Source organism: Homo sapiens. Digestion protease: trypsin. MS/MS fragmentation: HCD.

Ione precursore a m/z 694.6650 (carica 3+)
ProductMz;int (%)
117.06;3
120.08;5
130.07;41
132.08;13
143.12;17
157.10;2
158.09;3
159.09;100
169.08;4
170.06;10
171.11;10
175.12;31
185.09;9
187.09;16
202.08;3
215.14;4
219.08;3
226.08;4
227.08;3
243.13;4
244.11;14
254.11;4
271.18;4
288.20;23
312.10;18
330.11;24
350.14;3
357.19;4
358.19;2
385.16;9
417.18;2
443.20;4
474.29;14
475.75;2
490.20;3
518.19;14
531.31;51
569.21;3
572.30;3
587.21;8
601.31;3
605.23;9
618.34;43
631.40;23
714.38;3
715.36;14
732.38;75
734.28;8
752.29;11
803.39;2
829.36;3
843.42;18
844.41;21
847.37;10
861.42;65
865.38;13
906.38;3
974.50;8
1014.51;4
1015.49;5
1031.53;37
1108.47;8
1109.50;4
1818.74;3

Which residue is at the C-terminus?
That is arginine (R).

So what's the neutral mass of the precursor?
Mass (neutral) 2080.973 Da, computed as (m/z − 1.00728) × 3.

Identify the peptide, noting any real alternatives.
SPSMSDFLWGLENSGWLR
Match confidence: 99%

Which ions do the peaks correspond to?
175.12: y_1, 288.20: y_2, 474.29: y_3, 531.31: y_4, 618.34: y_5, 732.38: y_6, 861.42: y_7, 974.50: y_8, 1031.53: y_9, 185.09: b_2, 490.20: b_5, 605.23: b_6, 752.29: b_7, 865.38: b_8, 1108.47: b_10, 158.09: y_1-NH3, 271.18: y_2-NH3, 601.31: y_5-NH3, 714.38: y_6-H2O, 715.36: y_6-NH3, 358.19: y_6-NH3^2+, 843.42: y_7-H2O, 844.41: y_7-NH3, 1014.51: y_9-NH3, 254.11: b_3-H2O, 385.16: b_4-H2O, 587.21: b_6-H2O, 734.28: b_7-H2O, 847.37: b_8-H2O, 157.10: a_2, 143.12: int(GL-CO), 171.11: int(GL), 202.08: int(NS), 215.14: int(LE-CO), 219.08: int(SM), 243.13: int(LE), 244.11: int(WG), 350.14: int(SDF), 357.19: int(LWG), 518.19: int(PSMSD), 120.08: Imm-F, 159.09: Imm-W

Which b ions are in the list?
b2, b5, b6, b7, b8 and b10.

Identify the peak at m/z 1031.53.
m/z 1031.53 is identified as y_9, representing the last 9 residues (GLENSGWLR), charge 1+.

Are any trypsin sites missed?
Zero.